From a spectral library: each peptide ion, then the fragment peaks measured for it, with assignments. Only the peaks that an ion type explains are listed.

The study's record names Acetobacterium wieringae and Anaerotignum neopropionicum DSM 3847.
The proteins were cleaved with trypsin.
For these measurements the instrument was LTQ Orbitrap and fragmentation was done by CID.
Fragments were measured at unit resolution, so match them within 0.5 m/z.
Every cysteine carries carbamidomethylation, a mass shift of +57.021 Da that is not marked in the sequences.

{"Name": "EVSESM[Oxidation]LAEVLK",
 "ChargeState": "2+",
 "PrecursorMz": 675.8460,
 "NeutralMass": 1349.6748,
 "peaks": {"201.06": [4, "a2"],"228.95": [6, "b2"],"260.32": [19, "y2"],"359.37": [27, "y3"],"427.15": [11, "b4-18"],"488.42": [72, "y4"],"514.06": [5, "b5-18"],"518.33": [5, "y9^2"],"552.84": [23, "y10-18^2"],"559.37": [41, "y5"],"561.84": [70, "y10^2"],"661.24": [12, "b6-18"],"792.37": [6, "b7"],"819.45": [33, "y7"],"845.31": [39, "b8-18"],"863.29": [28, "b8"],"906.54": [91, "y8"],"974.31": [32, "b9-18"],"992.32": [14, "b9"],"1035.41": [20, "y9"],"1073.33": [51, "b10-18"],"1122.48": [100, "y10"],"1186.45": [76, "b11-18"],"1204.42": [34, "b11"]}}
Chance of being right: 0.99

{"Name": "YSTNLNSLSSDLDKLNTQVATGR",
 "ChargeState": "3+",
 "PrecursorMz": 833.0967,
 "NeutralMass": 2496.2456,
 "peaks": {"404.30": [10, "y4"],"503.20": [10, "y5"],"544.46": [10, "y10^2"],"631.38": [8, "y6"],"732.32": [20, "y7"],"733.24": [4, "y7 isotope"],"759.81": [8, "y14^2"],"802.96": [38, "y15^2"],"846.45": [4, "y8"],"859.42": [9, "y16^2"],"903.25": [34, "y17^2"],"959.69": [11, "y9"],"960.34": [100, "y18^2"],"998.00": [4, "b18^2"],"1016.73": [23, "y19^2"],"1047.60": [3, "b19^2"],"1073.51": [21, "y20^2"],"1124.05": [25, "y21^2"],"1167.89": [12, "y22^2"]}}
Chance of being right: 0.90